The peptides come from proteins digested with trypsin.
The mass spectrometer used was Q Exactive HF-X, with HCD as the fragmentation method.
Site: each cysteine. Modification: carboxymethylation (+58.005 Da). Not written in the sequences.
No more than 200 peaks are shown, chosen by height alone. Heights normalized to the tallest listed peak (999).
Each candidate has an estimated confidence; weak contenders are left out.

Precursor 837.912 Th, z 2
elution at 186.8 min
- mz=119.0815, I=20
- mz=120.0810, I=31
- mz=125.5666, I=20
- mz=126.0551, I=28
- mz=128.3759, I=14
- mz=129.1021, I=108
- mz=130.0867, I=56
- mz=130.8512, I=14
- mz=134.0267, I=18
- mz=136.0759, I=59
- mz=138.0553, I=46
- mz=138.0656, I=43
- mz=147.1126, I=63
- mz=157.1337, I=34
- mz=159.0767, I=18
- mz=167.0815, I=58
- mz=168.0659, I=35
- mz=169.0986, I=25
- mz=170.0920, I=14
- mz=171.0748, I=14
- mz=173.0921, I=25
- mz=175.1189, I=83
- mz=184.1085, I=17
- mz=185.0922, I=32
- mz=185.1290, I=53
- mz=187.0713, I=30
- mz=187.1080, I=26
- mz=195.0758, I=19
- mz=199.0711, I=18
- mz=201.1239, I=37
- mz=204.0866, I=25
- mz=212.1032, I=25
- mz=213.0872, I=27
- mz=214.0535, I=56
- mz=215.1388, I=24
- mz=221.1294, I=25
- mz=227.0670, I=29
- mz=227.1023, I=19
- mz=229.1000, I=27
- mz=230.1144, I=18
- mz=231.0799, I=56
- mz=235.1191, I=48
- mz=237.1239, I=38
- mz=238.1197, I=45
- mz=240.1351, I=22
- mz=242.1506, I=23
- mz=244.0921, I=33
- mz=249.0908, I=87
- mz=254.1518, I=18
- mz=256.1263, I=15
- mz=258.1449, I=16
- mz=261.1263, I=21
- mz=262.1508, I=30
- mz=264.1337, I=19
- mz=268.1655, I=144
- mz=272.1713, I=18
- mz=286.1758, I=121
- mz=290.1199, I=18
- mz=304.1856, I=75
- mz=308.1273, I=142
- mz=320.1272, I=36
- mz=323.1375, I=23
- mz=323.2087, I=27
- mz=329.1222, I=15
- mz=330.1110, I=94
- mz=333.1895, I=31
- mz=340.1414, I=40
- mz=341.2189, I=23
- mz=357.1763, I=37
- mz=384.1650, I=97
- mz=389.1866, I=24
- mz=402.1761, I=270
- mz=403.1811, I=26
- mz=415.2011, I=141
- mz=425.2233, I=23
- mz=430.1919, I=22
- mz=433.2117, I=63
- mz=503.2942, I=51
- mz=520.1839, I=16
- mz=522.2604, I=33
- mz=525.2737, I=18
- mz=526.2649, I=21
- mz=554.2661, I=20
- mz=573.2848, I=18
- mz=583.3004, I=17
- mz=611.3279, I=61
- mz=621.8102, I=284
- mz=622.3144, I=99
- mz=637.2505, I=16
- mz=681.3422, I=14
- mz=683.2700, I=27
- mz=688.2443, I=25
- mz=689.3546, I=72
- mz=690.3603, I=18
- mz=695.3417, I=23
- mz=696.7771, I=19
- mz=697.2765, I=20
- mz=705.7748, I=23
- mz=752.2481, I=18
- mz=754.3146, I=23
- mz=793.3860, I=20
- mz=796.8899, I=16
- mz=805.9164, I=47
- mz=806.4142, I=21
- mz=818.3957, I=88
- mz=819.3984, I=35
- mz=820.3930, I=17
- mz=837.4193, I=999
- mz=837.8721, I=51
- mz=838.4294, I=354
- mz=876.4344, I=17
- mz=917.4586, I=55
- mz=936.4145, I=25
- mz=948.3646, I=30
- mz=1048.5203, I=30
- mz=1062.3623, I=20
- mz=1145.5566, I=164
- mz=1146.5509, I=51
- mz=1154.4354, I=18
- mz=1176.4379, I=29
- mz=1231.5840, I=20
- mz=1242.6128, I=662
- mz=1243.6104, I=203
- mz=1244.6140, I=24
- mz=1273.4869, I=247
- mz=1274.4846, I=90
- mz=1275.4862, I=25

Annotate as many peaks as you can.
175.1189 [y1]; 262.1508 [y2]; 333.1895 [y3]; 503.2942 [y5]; 689.3546 [y7]; 818.3957 [y8]; 917.4586 [y9]; 1048.5203 [y10]; 1145.5566 [y11]; 573.2848 [y11^2+]; 1242.6128 [y12]; 621.8102 [y12^2+]; 185.1290 [b2]; 286.1758 [b3]; 433.2117 [b4]; 268.1655 [b3-H2O]; 415.2011 [b4-H2O]; 157.1337 [a2]; 805.9164 [p-CH4SO^2+]; 242.1506 [int GLA]; 244.0921 [int GEG]; 320.1272 [int ATM(+15.99)]; 357.1763 [int GEGL]; 425.2233 [int PPMV]; 554.2661 [int PPMVE]; 622.3144 [y12^2+ isotope]; 690.3603 [y7 isotope]; 806.4142 [p-CH4SO^2+ isotope]; 819.3984 [y8 isotope]; 1146.5509 [y11 isotope]; 1243.6104 [y12 isotope]; 1244.6140 [y12 2nd isotope]

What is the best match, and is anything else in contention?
{"LATM(+15.99)PPMVEGEGLASR": "almost certain, 99%"}

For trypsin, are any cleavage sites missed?
The peptide contains none.